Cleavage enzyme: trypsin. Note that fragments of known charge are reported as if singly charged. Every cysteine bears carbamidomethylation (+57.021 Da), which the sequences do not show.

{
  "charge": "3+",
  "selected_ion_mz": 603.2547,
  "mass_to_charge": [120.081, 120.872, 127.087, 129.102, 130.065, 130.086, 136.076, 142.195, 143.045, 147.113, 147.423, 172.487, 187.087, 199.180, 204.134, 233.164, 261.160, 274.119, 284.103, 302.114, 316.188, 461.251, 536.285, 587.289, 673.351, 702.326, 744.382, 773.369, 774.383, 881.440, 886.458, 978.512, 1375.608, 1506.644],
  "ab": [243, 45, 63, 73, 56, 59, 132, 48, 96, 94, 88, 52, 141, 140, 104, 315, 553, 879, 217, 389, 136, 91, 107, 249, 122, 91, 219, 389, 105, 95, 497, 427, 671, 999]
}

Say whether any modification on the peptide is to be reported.
Negative.

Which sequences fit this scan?
DWMSDYEHAHGFAGGK, probability 0.99

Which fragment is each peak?
F immonium	120.081
y_1-H2O	129.102
y_1-NH3	130.086
Y immonium	136.076
y_1	147.113
y_2	204.134
y_3	261.160
a_2	274.119
b_2-H2O	284.103
b_2	302.114
y_6	536.285
y_8	744.382
y_9	881.440
y_13	1375.608
y_14	1506.644

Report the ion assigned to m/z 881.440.
m/z 881.440 corresponds to y_9, i.e. the last 9 residues (HAHGFAGGK), charge 1+.

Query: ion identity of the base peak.
m/z 1506.644 is labelled y_14, which refers to the last 14 residues (MSDYEHAHGFAGGK), charge 1+.

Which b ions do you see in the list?
b2.

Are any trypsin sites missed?
No site was missed.